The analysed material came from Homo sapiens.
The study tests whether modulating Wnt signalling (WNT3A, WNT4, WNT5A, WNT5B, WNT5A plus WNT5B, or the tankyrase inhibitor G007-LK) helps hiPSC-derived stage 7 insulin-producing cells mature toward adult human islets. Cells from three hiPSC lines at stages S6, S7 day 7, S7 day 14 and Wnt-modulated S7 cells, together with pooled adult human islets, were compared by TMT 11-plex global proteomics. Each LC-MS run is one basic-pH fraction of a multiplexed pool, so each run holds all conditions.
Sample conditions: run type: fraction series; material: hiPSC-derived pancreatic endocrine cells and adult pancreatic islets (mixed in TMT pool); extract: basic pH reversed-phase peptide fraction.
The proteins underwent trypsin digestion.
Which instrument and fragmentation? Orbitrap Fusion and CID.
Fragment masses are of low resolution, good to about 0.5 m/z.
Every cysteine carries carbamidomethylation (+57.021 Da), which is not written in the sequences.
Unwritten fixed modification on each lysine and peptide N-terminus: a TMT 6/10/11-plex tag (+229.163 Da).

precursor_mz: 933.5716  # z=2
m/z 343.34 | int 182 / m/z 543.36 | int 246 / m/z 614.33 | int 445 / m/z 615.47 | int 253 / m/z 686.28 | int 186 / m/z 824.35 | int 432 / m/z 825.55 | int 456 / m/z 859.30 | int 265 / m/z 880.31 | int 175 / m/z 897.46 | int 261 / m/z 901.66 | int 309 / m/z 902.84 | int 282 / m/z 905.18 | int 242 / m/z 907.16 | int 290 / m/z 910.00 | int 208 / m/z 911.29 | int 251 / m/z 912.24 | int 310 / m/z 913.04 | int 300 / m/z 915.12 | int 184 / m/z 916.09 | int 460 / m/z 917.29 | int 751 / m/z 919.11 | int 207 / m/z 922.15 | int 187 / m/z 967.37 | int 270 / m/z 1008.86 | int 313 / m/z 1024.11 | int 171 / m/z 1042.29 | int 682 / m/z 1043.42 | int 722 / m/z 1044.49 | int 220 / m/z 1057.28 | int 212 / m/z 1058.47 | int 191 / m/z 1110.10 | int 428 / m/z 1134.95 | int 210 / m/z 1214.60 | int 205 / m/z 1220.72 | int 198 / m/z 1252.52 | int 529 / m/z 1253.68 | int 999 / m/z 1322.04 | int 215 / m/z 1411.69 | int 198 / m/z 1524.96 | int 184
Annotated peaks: 343.34 b1, 543.36 b3, 614.33 b4, 824.35 b6, 1042.29 y7, 1252.52 y9
Assignment: IISAPLPPEELTK
Confidence: 90%
PTMs: only the fixed ones; Cleavages seen: 4 of 12; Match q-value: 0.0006; Source protein: Phosphorylase b kinase regulatory subunit alpha, liver isoform (PHKA2, P46019); Taxon: Homo sapiens; Observed mass: 1865.129 Da